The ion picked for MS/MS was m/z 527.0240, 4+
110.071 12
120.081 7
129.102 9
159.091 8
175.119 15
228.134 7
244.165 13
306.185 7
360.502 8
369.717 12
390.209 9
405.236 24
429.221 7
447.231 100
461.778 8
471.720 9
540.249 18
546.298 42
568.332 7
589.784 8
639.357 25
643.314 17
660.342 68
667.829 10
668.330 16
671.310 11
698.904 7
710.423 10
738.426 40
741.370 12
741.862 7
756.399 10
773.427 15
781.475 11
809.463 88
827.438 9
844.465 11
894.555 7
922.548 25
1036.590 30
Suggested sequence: FGLRPAVWVHGQACRHDR
Match confidence: low, 60%
Measured neutral mass: 2104.067 Da
Marked peaks:
| m/z | ion |
|---|---|
| 175.119 | y1 |
| 471.720 | y8++ |
| 540.249 | y9++ |
| 360.502 | y9+++ |
| 589.784 | y10++ |
| 110.071 | immonium H |
| 120.081 | immonium F |
| 159.091 | immonium W |
Looks chimeric with: ANSRPIVALNVGSQR, charge 3, m/z 527.97; its peaks: y3 390.209, b4 429.221, y4 447.231, y5 546.298, b6 639.357, y6 660.342, b7 738.426, y7 773.427, b8 809.463, y8 844.465, b9 922.548, b10 1036.590

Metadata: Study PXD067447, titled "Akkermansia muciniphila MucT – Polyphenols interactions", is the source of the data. The sample analysed here came from Akkermansia muciniphila ATCC BAA-835. Conditions of this sample: strain: MucT (ATCC BAA-835); material: cells; medium: basal medium; treatment: vehicle control; time: 21 h. Peptides were generated by digestion with trypsin. For these measurements the instrument was Orbitrap Exploris 480 and fragmentation was done by HCD.